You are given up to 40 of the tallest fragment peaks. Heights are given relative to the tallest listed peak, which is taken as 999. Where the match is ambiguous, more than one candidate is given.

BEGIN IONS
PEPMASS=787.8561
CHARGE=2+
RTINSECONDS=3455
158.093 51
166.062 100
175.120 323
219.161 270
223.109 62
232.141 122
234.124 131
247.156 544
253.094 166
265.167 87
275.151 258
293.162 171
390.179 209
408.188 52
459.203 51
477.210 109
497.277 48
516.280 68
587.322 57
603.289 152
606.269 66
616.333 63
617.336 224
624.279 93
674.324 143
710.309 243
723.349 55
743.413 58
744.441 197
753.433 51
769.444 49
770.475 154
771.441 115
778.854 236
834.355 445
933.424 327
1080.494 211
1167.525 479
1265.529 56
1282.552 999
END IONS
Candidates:
  [Acetyl]-LHDSFVC[Carbamidomethyl]AGGQEGR (fairly high)
Chemical formula: C65H99N21O23S
Theoretical neutral mass: 1573.6943 Da
Intensity explained: 68%
Source protein: Phenoloxidase-activating factor 2 (733001, Q1HPQ5)
Residues: 319-332
Neutral mass: 1573.698 Da
Residues the ladder does not order: G9-E12
Fragment ions: 1282.55 [y12] | 1167.53 [y11] | 834.36 [y8] | 933.42 [y9] | 175.12 [y1] | 275.15 [b2-H2O] | 710.31 [y13++] | 778.85 [precursor-H2O++] | 1080.49 [y10] | 390.18 [b3-H2O] | 293.16 [b2] | 253.09 [int. HD] | 603.29 [y6] | 674.32 [y7] | 232.14 [y2] | 477.21 [b4-H2O] | 624.28 [b5-H2O] | 265.17 [a2] | 1265.53 [y12-NH3] | 723.35 [b6-H2O] | 408.19 [b3] | 158.09 [y1-NH3]

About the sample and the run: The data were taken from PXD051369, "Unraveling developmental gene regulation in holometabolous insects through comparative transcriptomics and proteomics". Derived from Bombyx mori. Recorded for this sample: material: whole animal; time: pupa, day 3 post-pupation; stage: pupa. The digestion used trypsin. The fragmentation method was HCD, and the measurements were made on Orbitrap Exploris 480.